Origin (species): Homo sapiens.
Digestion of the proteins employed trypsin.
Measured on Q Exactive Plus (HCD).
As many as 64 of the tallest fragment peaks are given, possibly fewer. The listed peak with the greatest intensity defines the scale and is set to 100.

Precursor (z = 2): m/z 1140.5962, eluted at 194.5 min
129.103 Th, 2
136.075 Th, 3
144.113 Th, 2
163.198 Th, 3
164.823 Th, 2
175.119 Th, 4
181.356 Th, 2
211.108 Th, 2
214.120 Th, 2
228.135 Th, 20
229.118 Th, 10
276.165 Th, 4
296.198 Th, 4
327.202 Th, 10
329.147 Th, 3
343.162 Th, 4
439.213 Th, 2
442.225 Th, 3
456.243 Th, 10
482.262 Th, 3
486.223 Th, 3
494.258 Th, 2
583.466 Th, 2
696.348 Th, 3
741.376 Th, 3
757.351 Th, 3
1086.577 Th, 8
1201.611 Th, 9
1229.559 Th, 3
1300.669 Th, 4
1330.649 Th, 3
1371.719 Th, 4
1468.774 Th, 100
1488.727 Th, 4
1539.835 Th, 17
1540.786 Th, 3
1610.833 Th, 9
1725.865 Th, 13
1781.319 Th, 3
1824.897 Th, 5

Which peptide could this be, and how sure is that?
1) LNVEVDAAPAVDLNQVLNETR - 99%

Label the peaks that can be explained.
175.119 y(1) +R, 276.165 y(2) +T, 1086.577 y(9), 1201.611 y(10) +D, 1300.669 y(11) +V, 1371.719 y(12) +A, 1468.774 y(13) +P, 1610.833 y(15) +AA, 1725.865 y(16) +D, 228.135 b(2) +LN, 327.202 b(3) +V, 456.243 b(4) +E, 741.376 b(7) +VDA, 211.108 b(2)-NH3, 439.213 b(4)-NH3, 214.120 int NV, 229.118 int VE, 343.162 int NVE, 442.225 int NVEV